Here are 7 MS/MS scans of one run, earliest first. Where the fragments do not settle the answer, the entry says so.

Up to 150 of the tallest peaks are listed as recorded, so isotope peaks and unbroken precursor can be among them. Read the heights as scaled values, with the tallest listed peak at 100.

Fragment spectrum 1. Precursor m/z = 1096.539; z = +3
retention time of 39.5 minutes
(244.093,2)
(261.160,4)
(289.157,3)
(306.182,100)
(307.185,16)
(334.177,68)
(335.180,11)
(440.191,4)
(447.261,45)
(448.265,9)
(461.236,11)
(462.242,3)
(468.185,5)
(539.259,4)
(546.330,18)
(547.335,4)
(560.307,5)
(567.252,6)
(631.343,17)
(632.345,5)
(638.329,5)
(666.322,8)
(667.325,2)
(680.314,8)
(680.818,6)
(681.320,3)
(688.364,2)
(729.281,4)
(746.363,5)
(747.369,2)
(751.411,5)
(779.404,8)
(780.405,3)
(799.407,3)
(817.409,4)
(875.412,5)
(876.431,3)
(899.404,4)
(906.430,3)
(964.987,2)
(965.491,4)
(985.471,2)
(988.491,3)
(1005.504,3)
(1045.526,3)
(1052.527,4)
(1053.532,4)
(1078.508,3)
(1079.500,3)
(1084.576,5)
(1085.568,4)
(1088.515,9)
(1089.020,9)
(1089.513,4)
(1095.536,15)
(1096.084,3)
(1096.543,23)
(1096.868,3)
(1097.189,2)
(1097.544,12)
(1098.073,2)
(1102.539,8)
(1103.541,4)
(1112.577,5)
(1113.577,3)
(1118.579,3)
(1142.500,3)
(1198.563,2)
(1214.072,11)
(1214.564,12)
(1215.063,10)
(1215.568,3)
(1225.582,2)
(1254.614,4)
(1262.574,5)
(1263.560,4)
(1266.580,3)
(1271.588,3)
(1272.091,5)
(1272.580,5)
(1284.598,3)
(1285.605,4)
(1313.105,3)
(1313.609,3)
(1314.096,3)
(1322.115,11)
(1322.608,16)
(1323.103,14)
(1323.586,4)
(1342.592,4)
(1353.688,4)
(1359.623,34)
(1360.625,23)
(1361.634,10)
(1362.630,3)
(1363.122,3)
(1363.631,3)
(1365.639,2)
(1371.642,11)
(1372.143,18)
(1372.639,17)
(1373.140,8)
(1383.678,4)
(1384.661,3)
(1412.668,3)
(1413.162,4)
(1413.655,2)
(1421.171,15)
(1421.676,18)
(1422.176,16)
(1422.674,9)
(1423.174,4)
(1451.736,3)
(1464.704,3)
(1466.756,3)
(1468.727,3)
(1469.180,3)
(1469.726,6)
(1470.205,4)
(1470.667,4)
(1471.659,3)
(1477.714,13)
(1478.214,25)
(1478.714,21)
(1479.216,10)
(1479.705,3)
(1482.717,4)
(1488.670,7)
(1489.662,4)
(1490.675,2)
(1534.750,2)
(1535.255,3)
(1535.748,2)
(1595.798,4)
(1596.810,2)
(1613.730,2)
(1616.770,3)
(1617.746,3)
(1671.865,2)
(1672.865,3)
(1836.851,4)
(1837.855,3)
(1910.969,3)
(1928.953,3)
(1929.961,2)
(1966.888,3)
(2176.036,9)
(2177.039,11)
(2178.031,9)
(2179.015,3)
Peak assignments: no assignments
Best hit: unknown

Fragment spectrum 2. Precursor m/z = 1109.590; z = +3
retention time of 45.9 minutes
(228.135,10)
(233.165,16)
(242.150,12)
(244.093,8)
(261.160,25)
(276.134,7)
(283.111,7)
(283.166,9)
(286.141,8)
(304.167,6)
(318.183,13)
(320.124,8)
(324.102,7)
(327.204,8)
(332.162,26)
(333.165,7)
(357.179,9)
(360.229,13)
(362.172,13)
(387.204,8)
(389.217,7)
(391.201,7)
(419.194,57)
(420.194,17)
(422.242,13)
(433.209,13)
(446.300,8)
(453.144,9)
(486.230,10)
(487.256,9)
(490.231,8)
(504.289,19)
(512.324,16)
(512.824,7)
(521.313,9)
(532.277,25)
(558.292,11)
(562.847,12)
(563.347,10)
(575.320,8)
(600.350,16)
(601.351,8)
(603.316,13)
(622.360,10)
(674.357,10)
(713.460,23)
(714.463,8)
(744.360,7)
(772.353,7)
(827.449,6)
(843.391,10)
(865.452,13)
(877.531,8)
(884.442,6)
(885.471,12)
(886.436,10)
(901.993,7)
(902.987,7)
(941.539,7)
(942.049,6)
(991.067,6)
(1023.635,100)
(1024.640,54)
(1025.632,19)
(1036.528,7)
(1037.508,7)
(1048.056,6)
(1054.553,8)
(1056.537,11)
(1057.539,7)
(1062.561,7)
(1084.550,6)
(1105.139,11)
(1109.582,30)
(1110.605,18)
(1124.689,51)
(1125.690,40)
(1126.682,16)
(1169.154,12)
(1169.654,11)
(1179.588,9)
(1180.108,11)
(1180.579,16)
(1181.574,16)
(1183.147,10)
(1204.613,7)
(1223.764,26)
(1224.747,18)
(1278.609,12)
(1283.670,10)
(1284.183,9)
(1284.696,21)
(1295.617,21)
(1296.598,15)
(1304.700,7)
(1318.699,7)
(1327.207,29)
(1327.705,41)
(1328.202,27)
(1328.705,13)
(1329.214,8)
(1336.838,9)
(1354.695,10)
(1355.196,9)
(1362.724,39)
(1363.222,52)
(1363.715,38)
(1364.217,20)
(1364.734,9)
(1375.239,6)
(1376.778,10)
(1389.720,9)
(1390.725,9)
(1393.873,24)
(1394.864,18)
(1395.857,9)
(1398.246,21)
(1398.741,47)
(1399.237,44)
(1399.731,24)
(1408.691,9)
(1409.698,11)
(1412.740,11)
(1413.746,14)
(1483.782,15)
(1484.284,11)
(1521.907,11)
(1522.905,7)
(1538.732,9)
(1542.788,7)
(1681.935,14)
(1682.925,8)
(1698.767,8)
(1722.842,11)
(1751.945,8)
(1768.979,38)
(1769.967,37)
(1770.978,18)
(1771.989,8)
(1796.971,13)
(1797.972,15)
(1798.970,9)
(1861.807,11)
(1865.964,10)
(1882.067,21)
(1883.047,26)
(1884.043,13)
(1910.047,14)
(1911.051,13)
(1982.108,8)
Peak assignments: {"446.30": "y4", "713.46": "y7", "1023.64": "y10", "512.32": "y10^2", "1124.69": "y11", "562.85": "y11^2", "1223.76": "y12", "1336.84": "y13", "1393.87": "y14", "1521.91": "y15", "1681.94": "y16", "1768.98": "y17", "1882.07": "y18", "941.54": "y18^2", "991.07": "y19^2", "1327.21": "y25^2", "1362.72": "y26^2", "1398.25": "y27^2", "362.17": "b3", "419.19": "b4", "532.28": "b5", "603.32": "b6", "674.36": "b7", "1751.95": "y17-NH3", "1318.70": "y25-NH3^2", "1389.72": "y27-NH3^2", "391.20": "a4", "575.32": "a6", "228.14": "internal LN", "242.15": "internal QL", "244.09": "internal DQ", "304.17": "internal VFG", "318.18": "internal FGL", "327.20": "internal LNV", "357.18": "internal DQL", "389.22": "internal FGLA", "420.19": "b4+i", "512.82": "y10^2+i", "563.35": "y11^2+i", "714.46": "y7+i", "1024.64": "y10+i", "1125.69": "y11+i", "1327.71": "y25^2+i", "1328.20": "y25^2+2i", "1328.71": "y25^2+3i", "1363.22": "y26^2+i", "1363.72": "y26^2+2i", "1364.22": "y26^2+3i", "1398.74": "y27^2+i", "1399.24": "y27^2+2i", "1399.73": "y27^2+3i", "1522.91": "y15+i", "1682.93": "y16+i"}
Best hit: DVFGLAASS(fo)DQLNVISC(cam)QGLVTPGRPGISLVK, 0.45 / DVFGLAAS(fo)SDQLNVISC(cam)QGLVTPGRPGISLVK, 0.40
Localization is not certain.

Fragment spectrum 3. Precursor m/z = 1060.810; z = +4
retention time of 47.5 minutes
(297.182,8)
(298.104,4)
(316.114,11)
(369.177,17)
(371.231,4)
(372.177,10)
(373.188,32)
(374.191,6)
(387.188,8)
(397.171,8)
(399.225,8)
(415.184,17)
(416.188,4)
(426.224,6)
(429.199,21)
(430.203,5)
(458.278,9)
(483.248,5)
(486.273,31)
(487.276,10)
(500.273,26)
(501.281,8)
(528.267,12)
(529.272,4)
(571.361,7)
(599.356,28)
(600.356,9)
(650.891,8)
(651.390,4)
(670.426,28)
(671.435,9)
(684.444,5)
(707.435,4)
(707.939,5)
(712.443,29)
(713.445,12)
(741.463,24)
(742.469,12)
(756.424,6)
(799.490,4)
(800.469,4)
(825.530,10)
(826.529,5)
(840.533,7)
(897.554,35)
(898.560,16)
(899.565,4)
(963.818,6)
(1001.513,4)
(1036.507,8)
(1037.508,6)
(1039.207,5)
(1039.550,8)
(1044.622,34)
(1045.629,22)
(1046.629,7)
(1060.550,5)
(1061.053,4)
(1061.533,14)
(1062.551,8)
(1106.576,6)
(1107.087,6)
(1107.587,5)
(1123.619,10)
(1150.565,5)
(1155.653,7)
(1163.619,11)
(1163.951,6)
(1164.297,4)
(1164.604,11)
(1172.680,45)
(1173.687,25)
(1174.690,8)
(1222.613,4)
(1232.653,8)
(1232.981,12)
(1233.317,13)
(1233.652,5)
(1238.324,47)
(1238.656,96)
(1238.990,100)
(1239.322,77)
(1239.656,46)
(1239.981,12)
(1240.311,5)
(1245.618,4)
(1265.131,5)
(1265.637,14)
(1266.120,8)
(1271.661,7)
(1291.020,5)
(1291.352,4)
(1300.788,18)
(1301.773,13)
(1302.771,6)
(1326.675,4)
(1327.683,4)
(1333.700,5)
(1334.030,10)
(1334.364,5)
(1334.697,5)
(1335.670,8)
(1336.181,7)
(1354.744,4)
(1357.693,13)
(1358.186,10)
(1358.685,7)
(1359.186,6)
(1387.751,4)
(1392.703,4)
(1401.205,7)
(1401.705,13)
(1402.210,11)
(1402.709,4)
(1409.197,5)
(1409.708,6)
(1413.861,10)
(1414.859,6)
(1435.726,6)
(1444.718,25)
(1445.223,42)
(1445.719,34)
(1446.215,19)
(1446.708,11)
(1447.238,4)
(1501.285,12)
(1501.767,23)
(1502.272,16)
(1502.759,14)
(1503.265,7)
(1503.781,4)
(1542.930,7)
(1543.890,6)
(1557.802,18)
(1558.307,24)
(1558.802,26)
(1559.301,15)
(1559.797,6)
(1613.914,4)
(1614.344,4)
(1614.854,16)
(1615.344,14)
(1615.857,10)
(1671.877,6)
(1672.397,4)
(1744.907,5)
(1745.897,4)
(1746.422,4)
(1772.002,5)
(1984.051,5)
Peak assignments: {"670.43": "y6", "741.46": "y7", "371.23": "y7^2", "840.53": "y8", "897.55": "y9", "1044.62": "y10", "1172.68": "y11", "650.89": "y12^2", "1413.86": "y13", "707.44": "y13^2", "1772.00": "y17", "1984.05": "y19", "1106.58": "y21^2", "1265.13": "y24^2", "1357.69": "y26^2", "1401.21": "y27^2", "1444.72": "y28^2", "1557.80": "y30^2", "1614.34": "y31^2", "1238.32": "y35^3", "372.18": "b3", "429.20": "b4", "528.27": "b5", "1155.65": "y11-NH3", "1392.70": "y27-NH3^2", "1435.73": "y28-H2O^2", "500.27": "a5", "298.10": "internal EEG-H2O", "316.11": "internal EEG", "373.19": "internal PQF", "415.18": "internal EEGV", "486.27": "internal PQFL", "599.36": "internal PQFLI", "712.44": "internal PQFLIL", "374.19": "internal PQF+i", "416.19": "internal EEGV+i", "430.20": "b4+i", "487.28": "internal PQFL+i", "501.28": "a5+i", "529.27": "b5+i", "600.36": "internal PQFLI+i", "651.39": "y12^2+i", "671.44": "y6+i", "707.94": "y13^2+i", "713.45": "internal PQFLIL+i", "742.47": "y7+i", "898.56": "y9+i", "899.57": "y9+2i", "1045.63": "y10+i", "1046.63": "y10+2i", "1107.09": "y21^2+i", "1107.59": "y21^2+2i", "1173.69": "y11+i", "1174.69": "y11+2i", "1238.66": "y35^3+i", "1238.99": "y35^3+2i", "1239.32": "y35^3+3i", "1265.64": "y24^2+i", "1358.19": "y26^2+i", "1358.69": "y26^2+2i", "1359.19": "y26^2+3i", "1401.71": "y27^2+i", "1402.21": "y27^2+2i", "1402.71": "y27^2+3i", "1414.86": "y13+i", "1445.22": "y28^2+i", "1445.72": "y28^2+2i", "1446.22": "y28^2+3i", "1558.31": "y30^2+i", "1558.80": "y30^2+2i", "1559.30": "y30^2+3i"}
Best hit: IEEGVPQFLILISSGKSDDEVD(-h2o)DSAAELKQFGVAPLTIAR, 0.35 / IEEGVPQFLILISSGKSDDEVDD(-h2o)SAAELKQFGVAPLTIAR, 0.35 / IEEGVPQFLILISSGKSD(-h2o)DEVDDSAAELKQFGVAPLTIAR, 0.05 / IEEGVPQFLILISSGKSDD(-h2o)EVDDSAAELKQFGVAPLTIAR, 0.05
Localization is not certain.

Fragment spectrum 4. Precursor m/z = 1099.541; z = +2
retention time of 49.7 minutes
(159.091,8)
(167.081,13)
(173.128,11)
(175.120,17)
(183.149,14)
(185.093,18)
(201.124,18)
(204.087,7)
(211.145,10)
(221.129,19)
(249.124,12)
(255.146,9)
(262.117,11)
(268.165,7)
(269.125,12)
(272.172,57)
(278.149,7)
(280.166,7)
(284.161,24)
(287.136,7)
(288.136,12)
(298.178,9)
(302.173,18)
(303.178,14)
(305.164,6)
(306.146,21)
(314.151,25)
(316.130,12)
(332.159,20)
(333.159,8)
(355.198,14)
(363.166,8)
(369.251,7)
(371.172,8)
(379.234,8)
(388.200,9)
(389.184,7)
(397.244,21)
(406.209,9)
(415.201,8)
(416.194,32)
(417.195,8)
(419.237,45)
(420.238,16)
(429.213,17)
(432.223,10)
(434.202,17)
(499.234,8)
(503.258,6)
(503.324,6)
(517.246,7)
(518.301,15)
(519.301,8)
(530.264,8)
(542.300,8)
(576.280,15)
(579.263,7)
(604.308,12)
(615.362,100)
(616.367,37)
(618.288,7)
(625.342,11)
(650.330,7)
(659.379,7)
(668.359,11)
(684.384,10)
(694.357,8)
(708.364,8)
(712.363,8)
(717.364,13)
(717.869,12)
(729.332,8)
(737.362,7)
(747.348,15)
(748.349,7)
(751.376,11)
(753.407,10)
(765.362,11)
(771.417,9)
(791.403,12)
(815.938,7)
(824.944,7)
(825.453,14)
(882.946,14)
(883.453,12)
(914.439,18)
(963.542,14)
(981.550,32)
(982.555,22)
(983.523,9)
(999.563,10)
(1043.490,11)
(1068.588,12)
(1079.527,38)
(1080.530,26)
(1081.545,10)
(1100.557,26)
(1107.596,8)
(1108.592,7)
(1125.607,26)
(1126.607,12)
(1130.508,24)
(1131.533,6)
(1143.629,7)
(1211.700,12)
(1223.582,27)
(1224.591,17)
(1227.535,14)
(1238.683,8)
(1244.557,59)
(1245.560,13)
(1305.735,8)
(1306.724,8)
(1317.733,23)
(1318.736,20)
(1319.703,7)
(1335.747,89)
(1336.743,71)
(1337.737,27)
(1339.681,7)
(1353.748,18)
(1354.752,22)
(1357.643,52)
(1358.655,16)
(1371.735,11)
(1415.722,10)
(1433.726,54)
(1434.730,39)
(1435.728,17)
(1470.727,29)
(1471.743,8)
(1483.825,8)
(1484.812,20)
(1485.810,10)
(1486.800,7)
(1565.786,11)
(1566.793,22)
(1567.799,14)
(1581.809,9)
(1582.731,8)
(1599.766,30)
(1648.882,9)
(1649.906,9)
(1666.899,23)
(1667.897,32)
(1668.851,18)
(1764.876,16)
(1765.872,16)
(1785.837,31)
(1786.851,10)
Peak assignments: {"175.12": "y1", "272.17": "y2", "419.24": "y3", "518.30": "y4", "615.36": "y5", "1079.53": "y9", "1223.58": "y11", "1433.73": "y13", "717.36": "y13^2", "1764.88": "y16", "882.95": "y16^2", "249.12": "b2", "306.15": "b3", "363.17": "b4", "434.20": "b5", "618.29": "b7", "765.36": "b8", "255.15": "y2-NH3", "684.38": "y6-H3PO4", "771.42": "y7-H3PO4", "981.55": "y9-H3PO4", "1068.59": "y10-H3PO4", "1125.61": "y11-H3PO4", "1238.68": "y12-H3PO4", "1335.75": "y13-H3PO4", "1415.72": "y13-H2O", "708.36": "y13-H2O^2", "1666.90": "y16-H3PO4", "288.14": "b3-H2O", "416.19": "b5-H2O", "747.35": "b8-H2O", "221.13": "a2", "278.15": "a3", "406.21": "a5", "737.36": "a8", "167.08": "internal PS-H2O", "173.13": "internal LS-CO", "183.15": "internal PL-CO", "185.09": "internal PS", "201.12": "internal LS", "211.15": "internal PL", "262.12": "internal FGG", "268.17": "internal PLG", "280.17": "internal SPL-H2O", "298.18": "internal SPL", "314.15": "internal PSF-H2O", "332.16": "internal PSF", "355.20": "internal PLGS", "429.21": "internal PSFP", "542.30": "internal PSFPL", "333.16": "internal PSF+i", "417.20": "b5-H2O+i", "420.24": "y3+i", "519.30": "y4+i", "616.37": "y5+i", "717.87": "y13^2+i", "748.35": "b8-H2O+i", "883.45": "y16^2+i", "982.56": "y9-H3PO4+i", "1080.53": "y9+i", "1126.61": "y11-H3PO4+i", "1224.59": "y11+i", "1336.74": "y13-H3PO4+i", "1337.74": "y13-H3PO4+2i", "1434.73": "y13+i", "1435.73": "y13+2i", "1667.90": "y16-H3PO4+i", "1765.87": "y16+i"}
Best hit: TFGGAPSFPLGSPLSS(ph)PVFPR, 0.95
Intensity explained: 57%
Backbone bonds with an ion: 13 of 20

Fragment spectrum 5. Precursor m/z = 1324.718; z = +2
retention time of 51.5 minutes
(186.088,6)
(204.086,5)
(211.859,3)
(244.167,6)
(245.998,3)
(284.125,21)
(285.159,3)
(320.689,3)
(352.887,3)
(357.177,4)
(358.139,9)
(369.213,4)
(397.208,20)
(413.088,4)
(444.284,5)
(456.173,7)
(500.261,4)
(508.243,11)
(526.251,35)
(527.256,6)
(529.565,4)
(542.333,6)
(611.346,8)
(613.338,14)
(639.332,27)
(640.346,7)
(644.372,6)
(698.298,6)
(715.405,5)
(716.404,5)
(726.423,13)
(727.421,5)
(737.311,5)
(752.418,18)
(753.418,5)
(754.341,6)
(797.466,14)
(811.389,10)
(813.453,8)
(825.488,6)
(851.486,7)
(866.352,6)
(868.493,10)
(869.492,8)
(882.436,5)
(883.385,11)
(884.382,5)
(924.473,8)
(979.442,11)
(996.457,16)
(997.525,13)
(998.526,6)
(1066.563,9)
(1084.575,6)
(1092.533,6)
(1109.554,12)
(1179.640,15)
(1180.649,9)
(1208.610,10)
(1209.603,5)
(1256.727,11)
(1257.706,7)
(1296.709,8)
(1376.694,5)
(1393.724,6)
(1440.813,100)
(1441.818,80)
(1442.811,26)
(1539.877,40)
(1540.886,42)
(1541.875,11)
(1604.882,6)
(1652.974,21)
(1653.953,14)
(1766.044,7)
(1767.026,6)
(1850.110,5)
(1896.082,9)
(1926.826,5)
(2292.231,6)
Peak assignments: {"244.17": "y2", "444.28": "y4", "644.37": "y6", "715.41": "y7", "1256.73": "y12", "1440.81": "y14", "1539.88": "y15", "1652.97": "y16", "1766.04": "y17", "186.09": "b2", "358.14": "b3", "754.34": "b7", "883.39": "b8", "996.46": "b9", "1109.55": "b10", "1208.61": "b11", "737.31": "b7-NH3", "866.35": "b8-NH3", "979.44": "b9-NH3", "1092.53": "b10-NH3", "284.13": "internal PGE", "397.21": "internal PGEL", "456.17": "internal D(cam)PGE", "526.25": "internal PGELE", "613.34": "internal PSPAFI", "527.26": "internal PGELE+i", "716.40": "y7+i", "884.38": "b8+i", "1209.60": "b11+i", "1441.82": "y14+i", "1442.81": "y14+2i", "1540.89": "y15+i"}
Best hit: NAD(cam)PGELELIVPSPAFILAAESLPK, 0.65 / (cam)-NADPGELELIVPSPAFILAAESLPK, 0.05
Localization is not certain.

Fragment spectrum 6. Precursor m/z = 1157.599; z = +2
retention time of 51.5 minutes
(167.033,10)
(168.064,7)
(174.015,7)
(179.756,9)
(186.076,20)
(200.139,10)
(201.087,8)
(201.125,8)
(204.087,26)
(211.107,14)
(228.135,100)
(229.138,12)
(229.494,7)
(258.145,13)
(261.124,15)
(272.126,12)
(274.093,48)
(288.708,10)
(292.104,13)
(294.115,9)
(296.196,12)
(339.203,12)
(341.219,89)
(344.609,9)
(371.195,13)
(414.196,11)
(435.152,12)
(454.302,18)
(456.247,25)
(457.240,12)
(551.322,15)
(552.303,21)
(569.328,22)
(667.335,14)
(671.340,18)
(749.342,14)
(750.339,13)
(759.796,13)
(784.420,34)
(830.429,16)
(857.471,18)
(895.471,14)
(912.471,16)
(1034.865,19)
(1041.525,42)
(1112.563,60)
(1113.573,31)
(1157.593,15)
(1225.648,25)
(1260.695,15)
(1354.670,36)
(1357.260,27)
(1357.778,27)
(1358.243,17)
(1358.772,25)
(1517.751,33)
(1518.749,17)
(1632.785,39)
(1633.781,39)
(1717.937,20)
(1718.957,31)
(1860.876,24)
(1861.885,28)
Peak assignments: {"671.34": "y6", "784.42": "y7", "912.47": "y8", "1041.53": "y9", "1112.56": "y10", "1225.65": "y11", "1354.67": "y12", "1517.75": "y13", "1632.79": "y14", "1860.88": "y16", "228.14": "b2", "341.22": "b3", "454.30": "b4", "569.33": "b5", "258.15": "y2-H2O", "211.11": "b2-NH3", "551.32": "b5-H2O", "552.30": "b5-NH3", "200.14": "a2", "1157.59": "parent^2", "201.09": "internal AE", "371.20": "internal EQL", "456.25": "internal NLLD", "229.14": "b2+i", "1113.57": "y10+i", "1518.75": "y13+i", "1633.78": "y14+i", "1861.89": "y16+i"}
Best hit: LNLLDLDYELAEQLD(-h2o)NIAEK, 0.70 / LNLLDLDYELAEQLDNIAE(-h2o)K, 0.20
Localization is not certain.

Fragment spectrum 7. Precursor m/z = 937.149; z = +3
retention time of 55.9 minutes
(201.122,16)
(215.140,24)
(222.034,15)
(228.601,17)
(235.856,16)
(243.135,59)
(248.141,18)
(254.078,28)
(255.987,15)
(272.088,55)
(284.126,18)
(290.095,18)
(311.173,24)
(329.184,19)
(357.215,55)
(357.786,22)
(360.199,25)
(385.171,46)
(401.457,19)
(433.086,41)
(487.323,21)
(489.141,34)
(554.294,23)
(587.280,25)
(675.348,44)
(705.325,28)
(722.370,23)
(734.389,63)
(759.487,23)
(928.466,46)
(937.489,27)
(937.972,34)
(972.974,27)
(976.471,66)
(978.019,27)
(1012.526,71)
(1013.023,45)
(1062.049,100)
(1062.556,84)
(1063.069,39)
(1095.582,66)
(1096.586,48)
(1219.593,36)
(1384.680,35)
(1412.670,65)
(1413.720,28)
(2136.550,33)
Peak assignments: {"360.20": "y3", "675.35": "y6", "976.47": "y9", "1412.67": "y12", "1012.53": "y18^2", "243.14": "b2", "215.14": "a2", "311.17": "internal LNT-H2O", "329.18": "internal LNT", "1013.02": "y18^2+i"}
Best hit: LEEDTVVAVLNTIH(cam)EIVSDSLDNAR, 0.35

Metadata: Organism: Sus scrofa domesticus. Decellularized porcine heart extracellular matrix (HEM) hydrogel, used as a scaffold for engineered human cardiac tissues, was profiled by bottom-up proteomics. The design tests reproducibility across production batches from one donor (A#1–A#3) and across different donor hearts (A, B, C). Porcine hearts decellularized and processed to ECM hydrogel; bottom-up proteomics digestion; LC-MS/MS on Q Exactive HF. Sample details: material: decellularized heart extracellular matrix hydrogel. For digestion, trypsin was used. Spectra were recorded on Q Exactive HF using HCD fragmentation.